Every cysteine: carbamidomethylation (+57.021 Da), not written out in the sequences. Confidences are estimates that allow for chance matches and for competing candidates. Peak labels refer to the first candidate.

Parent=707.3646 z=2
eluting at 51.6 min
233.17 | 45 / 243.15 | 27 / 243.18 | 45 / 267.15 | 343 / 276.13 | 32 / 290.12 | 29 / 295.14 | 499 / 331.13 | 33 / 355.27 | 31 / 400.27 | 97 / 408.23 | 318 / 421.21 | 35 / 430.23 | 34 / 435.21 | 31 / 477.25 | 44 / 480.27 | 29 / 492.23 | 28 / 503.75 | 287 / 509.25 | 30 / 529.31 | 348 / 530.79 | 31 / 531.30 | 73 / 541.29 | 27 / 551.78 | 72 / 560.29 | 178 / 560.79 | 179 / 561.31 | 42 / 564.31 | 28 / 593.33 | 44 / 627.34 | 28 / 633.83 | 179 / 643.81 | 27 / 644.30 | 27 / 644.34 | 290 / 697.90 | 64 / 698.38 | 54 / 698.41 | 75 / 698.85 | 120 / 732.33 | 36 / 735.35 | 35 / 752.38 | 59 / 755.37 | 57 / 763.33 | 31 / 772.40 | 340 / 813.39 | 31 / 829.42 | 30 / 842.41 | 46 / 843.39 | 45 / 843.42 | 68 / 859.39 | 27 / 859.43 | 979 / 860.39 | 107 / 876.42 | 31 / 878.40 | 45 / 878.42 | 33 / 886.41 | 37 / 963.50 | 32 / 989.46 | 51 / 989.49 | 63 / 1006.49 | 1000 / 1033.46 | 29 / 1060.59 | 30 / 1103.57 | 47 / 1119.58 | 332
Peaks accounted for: 400.27 = y3, 529.31 = y4, 644.34 = y5, 772.40 = y6, 859.43 = y7, 1006.49 = y8, 503.75 = y8^2+, 1119.58 = y9, 560.29 = y9^2+, 633.83 = y10^2+, 295.14 = b2, 408.23 = b3, 755.37 = y6-NH3, 842.41 = y7-NH3, 421.21 = y7-H2O^2+, 989.46 = y8-NH3, 551.78 = y9-NH3^2+, 752.38 = b6-H2O, 267.15 = a2, 698.85 = parent-NH3^2+, 331.13 = int. SQD, 560.79 = y9^2+ isotope
Peptide call: FFLFSQDERPK (confidence 0.70); alternatively FFIFSQDERPK (confidence 0.30)
Neutral mass: 1412.715 Da

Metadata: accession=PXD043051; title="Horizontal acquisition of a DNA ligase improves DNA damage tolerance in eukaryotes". Sample origin: Adineta vaga. Recorded for this sample: material: whole animal soluble protein extract. Protease for the digest: trypsin. Source instrument: timsTOF Pro.